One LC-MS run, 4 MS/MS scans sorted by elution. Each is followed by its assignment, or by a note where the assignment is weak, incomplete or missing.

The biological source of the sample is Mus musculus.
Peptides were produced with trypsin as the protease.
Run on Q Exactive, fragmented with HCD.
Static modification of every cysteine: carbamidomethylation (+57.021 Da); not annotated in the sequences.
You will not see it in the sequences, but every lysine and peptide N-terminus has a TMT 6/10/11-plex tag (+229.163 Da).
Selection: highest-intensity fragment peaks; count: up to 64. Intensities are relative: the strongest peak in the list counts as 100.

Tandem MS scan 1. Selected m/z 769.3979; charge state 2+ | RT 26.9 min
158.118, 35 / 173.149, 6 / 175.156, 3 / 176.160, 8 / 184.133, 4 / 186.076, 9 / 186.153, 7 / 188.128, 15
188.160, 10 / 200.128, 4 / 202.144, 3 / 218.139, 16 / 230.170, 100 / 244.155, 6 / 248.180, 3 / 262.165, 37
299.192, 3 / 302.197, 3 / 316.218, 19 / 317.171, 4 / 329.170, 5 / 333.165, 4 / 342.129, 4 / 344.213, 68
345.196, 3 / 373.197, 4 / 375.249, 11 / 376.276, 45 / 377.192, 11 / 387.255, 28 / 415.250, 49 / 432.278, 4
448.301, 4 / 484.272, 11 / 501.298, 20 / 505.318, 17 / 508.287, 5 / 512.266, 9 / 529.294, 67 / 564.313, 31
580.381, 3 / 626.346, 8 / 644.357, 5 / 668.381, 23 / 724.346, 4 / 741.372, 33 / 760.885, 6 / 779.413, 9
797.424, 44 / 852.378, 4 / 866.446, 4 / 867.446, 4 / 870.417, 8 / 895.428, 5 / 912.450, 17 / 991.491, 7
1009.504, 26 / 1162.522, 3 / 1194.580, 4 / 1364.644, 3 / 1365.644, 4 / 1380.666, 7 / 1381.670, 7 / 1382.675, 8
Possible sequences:
#1 NANPN(deam)EYEK | 99%
Annotation:
376.276 → y1
505.318 → y2
668.381 → y3
797.424 → y4
912.450 → y5
1009.504 → y6
1194.580 → y8
344.213 → b1
415.250 → b2
529.294 → b3
626.346 → b4
741.372 → b5
870.417 → b6
1162.522 → b8
779.413 → y4-H2O
895.428 → y5-NH3
991.491 → y6-H2O
512.266 → b3-NH3
724.346 → b5-NH3
316.218 → a1
387.255 → a2
501.298 → a3
760.885 → parent-NH3^2+
342.129 → PN(deam)E internal
230.170 → whole tag

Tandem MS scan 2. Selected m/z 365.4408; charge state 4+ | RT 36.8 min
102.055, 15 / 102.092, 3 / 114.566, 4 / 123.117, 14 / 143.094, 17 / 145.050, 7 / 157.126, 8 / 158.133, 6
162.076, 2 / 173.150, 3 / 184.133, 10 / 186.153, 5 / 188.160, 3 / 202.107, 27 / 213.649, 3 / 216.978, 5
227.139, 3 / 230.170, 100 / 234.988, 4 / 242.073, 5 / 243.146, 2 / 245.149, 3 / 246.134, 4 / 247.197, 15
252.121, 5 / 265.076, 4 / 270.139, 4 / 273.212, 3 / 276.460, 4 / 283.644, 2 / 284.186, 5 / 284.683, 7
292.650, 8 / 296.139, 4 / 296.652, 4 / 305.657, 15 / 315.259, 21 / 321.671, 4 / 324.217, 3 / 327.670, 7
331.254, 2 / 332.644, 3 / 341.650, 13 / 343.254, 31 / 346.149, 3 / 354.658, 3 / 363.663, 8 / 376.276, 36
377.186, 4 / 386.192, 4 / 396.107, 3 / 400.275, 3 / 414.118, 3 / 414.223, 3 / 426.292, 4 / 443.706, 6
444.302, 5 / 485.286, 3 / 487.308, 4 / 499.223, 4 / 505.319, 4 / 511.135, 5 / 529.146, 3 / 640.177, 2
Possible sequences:
#1 LTEDEVEK and a calcium ion in place of two protons (+37.947 Da), position not fixed by the fragments | 90%
Annotation:
376.276 → y1
321.671 → y3^2+
386.192 → y4^2+
443.706 → y5^2+
343.254 → b1
444.302 → b2
377.186 → y4-H2O^2+
499.223 → y6-H2O^2+
426.292 → b2-H2O
315.259 → a1
396.107 → EVE(ca) internal
511.135 → DEVE(ca) internal
102.055 → immonium E
230.170 → whole tag

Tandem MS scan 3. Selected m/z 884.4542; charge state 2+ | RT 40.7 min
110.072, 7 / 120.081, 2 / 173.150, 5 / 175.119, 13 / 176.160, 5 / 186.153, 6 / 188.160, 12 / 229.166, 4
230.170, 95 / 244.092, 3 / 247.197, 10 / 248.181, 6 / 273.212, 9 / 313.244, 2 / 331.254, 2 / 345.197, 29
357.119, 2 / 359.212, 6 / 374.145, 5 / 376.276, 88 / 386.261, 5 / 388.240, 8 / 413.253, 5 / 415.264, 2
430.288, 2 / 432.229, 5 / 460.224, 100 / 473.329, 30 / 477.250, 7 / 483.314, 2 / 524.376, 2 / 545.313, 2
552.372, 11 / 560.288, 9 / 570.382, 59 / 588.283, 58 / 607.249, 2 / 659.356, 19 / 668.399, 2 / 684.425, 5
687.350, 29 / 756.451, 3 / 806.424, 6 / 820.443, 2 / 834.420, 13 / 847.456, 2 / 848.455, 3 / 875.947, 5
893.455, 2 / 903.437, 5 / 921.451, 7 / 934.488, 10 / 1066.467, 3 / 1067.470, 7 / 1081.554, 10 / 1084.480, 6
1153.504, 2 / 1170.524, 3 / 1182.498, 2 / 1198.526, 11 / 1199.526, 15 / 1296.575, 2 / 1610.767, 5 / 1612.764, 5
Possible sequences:
#1 DDQVFSM(diox)NPPK | 90%
Annotation:
376.276 → y1
473.329 → y2
570.382 → y3
684.425 → y4
847.456 → y5
934.488 → y6
1081.554 → y7
345.197 → b1
460.224 → b2
588.283 → b3
687.350 → b4
834.420 → b5
921.451 → b6
1084.480 → b7
1198.526 → b8
552.372 → y3-H2O
903.437 → b6-H2O
1066.467 → b7-H2O
432.229 → a2
560.288 → a3
659.356 → a4
806.424 → a5
893.455 → a6
1170.524 → a8
875.947 → parent-NH3^2+
244.092 → DQ internal
120.081 → immonium F
230.170 → whole tag
1199.526 → b8 isotope

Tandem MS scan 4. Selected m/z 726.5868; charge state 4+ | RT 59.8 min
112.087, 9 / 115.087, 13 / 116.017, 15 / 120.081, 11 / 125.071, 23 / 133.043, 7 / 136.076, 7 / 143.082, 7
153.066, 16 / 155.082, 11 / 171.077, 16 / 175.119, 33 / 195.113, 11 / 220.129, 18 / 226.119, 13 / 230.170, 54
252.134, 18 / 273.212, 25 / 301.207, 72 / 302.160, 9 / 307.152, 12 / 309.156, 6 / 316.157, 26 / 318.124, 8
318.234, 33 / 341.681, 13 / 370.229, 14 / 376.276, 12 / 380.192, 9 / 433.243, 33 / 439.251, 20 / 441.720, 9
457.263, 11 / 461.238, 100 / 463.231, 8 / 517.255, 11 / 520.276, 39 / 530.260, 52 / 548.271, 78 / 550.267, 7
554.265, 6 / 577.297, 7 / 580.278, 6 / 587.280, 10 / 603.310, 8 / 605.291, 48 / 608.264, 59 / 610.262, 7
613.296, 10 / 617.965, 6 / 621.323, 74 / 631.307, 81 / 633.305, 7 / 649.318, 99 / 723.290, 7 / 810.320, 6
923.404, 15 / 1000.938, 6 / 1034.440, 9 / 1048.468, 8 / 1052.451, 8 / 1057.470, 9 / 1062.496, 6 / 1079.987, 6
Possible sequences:
#1 ACSTPPGPQTVLIFDELSDCLCR and a calcium ion in place of two protons (+37.947 Da), position not fixed by the fragments | 40%
Annotation:
175.119 → y1
608.264 → y4
723.290 → y5
810.320 → y6
923.404 → y7
1052.451 → y8
301.207 → b1
461.238 → b2
548.271 → b3
649.318 → b4
318.124 → y2-NH3
1034.440 → y8-H2O
530.260 → b3-H2O
631.307 → b4-H2O
273.212 → a1
433.243 → a2
520.276 → a3
621.323 → a4
155.082 → PG internal
195.113 → PP internal
226.119 → PQ internal
252.134 → PPG internal
380.192 → PGPQ internal
112.087 → immonium R-NH3
120.081 → immonium F
133.043 → immonium C(cam)
230.170 → whole tag